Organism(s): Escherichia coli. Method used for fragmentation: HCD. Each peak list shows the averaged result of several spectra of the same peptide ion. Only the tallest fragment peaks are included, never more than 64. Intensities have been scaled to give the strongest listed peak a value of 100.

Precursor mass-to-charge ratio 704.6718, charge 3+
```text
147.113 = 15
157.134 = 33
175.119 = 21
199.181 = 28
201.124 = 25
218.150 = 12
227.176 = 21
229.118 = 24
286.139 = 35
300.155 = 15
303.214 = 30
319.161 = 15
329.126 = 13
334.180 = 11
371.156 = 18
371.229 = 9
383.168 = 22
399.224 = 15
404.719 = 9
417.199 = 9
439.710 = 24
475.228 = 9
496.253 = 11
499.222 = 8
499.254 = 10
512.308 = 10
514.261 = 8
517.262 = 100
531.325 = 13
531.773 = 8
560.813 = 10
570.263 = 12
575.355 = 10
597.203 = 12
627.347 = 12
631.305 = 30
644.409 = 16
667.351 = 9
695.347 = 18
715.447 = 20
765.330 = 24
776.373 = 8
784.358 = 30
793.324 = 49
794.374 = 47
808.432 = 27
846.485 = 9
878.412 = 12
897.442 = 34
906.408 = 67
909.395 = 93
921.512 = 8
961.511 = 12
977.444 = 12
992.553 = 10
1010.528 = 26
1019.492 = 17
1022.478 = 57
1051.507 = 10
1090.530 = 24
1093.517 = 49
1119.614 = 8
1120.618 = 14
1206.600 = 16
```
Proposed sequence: GSERS[Phospho]PVLLALDYNPTGDK, 70%; or GS[Phospho]ERSPVLLALDYNPTGDK, 25%
Protein match: Peptidase B (pepB, P37095) | Taxon: Escherichia coli
What each peak is (top candidate): 147.113 is y1, 319.161 is y3, 517.262 is y5, 631.305 is y6, 794.374 is y7, 909.395 is y8, 1022.478 is y9, 1093.517 is y10, 1206.600 is y11, 597.203 is b5, 793.324 is b7, 906.408 is b8, 1019.492 is b9, 1090.530 is b10, 499.254 is y5-H2O, 499.222 is b5-H3PO4, 695.347 is b7-H3PO4, 808.432 is b8-H3PO4, 404.719 is b8-H3PO4(2+), 921.512 is b9-H3PO4, 992.553 is b10-H3PO4, 765.330 is a7, 878.412 is a8, 199.181 is int LL-CO, 201.124 is int LD-CO, 227.176 is int LL, 229.118 is int LD, 300.155 is int ALD, 371.156 is int PTGD